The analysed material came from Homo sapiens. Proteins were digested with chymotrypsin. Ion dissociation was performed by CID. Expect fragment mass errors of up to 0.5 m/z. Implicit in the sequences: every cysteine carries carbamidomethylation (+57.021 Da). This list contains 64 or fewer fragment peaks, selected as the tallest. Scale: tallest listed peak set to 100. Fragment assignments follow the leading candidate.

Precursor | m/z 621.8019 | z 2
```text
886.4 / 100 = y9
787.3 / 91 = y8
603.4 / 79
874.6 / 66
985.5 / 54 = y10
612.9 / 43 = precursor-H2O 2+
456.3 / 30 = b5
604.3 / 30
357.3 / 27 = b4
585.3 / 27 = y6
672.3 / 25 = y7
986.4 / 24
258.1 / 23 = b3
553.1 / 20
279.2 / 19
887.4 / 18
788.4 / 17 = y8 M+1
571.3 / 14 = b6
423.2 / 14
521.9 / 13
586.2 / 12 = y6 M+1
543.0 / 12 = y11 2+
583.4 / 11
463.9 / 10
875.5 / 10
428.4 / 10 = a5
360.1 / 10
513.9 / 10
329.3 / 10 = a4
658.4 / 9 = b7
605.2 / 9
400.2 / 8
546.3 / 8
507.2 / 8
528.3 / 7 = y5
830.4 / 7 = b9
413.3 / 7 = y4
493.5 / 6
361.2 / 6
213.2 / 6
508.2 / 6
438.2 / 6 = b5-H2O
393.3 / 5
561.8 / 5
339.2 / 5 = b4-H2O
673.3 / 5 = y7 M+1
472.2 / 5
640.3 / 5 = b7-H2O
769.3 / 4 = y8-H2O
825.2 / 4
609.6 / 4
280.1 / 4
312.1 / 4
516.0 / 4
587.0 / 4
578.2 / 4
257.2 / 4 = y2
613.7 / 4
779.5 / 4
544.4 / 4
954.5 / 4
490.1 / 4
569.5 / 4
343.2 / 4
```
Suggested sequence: TGVVVDSGDGVTH
Confidence in the match: 99%
Not ruled out: none
Mods: none
Chemical formula: C51H83N15O21
Precursor error: +0.4 ppm
Cleavages seen: 9 of 12
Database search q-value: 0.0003
Protein match: Actin-related protein 2 (ACTR2, P61160)
Location: 153-165
Species: Homo sapiens
Peptide ends: one end was not made by the enzyme
Order taken from the database: T1-G2, G10-V11, T12-H13